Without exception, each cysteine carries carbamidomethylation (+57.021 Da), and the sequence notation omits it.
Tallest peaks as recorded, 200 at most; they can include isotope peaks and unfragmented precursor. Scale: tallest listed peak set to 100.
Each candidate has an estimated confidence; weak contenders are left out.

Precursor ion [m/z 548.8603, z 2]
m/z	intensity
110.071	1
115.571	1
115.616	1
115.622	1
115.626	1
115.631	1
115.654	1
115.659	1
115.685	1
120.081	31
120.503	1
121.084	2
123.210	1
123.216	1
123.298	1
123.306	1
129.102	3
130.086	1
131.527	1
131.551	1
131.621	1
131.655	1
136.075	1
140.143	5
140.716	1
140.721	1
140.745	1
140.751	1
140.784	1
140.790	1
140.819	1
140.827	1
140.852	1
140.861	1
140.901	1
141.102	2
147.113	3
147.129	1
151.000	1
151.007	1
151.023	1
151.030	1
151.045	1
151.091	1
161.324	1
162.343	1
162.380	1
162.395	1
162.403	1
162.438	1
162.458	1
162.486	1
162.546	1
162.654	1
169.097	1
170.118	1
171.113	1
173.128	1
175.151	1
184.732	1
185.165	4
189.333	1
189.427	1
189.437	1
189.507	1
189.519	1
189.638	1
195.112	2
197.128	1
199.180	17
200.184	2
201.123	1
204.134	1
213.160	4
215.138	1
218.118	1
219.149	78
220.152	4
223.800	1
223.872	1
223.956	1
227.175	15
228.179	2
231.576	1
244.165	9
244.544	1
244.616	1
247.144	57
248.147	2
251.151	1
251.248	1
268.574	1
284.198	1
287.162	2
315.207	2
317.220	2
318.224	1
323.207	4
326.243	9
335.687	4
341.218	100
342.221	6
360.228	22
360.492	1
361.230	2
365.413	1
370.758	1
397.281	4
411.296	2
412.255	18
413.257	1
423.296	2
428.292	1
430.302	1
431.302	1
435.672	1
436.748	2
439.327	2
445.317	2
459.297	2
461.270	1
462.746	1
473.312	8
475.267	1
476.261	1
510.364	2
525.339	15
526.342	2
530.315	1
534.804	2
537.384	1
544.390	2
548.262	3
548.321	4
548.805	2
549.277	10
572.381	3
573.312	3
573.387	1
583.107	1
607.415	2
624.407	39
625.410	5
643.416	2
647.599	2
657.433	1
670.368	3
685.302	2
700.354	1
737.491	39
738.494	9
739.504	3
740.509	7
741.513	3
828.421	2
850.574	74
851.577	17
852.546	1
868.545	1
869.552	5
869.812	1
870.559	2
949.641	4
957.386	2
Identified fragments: 120.081 [immonium F], 121.084 [immonium F 13C], 129.102 [y1-H2O], 130.086 [y1-NH3], 141.102 [int(AP-CO)], 147.113 [y1], 169.097 [int(AP)], 185.165 [int(VI-CO)], 195.112 [int(PP)], 199.180 [int(IL-CO)], 200.184 [int(IL-CO) 13C], 213.160 [int(VI)], 219.149 [a2], 220.152 [a2 13C], 227.175 [int(IL)], 228.179 [int(IL) 13C], 244.165 [y2], 247.144 [b2], 248.147 [b2 13C], 284.198 [int(VLA)], 323.207 [y3-H2O], 326.243 [int(VIL)], 341.218 [y3], 342.221 [y3 13C], 360.228 [b3], 361.230 [b3 13C], 397.281 [int(LVLA)], 412.255 [y4], 413.257 [y4 13C], 439.327 [int(ILVL)], 445.317 [a4], 473.312 [b4], 525.339 [y5], 526.342 [y5 13C], 572.381 [b5], 573.387 [b5 13C], 624.407 [y6], 625.410 [y6 13C], 737.491 [y7], 738.494 [y7 13C], 739.504 [y7 13C2], 850.574 [y8], 851.577 [y8 13C], 949.641 [y9]
Best hit: FVILVLAPPK - 99%
Mods: none | Molecular formula: C56H93N11O11 | Calculated mass: 1095.7056 Da | Backbone bonds with an ion: 9 of 9 | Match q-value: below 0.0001 | Organism: Homo sapiens

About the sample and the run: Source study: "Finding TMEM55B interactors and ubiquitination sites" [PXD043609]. Origin (species): Homo sapiens. Conditions of this sample: strain: U2OS; material: cells; genotype: overexpression of TMEM55B-GFP; extract: GFP immunoprecipitation, gel bands. Digestion protease: trypsin. Recorded with HCD fragmentation (instrument: Orbitrap Fusion Lumos).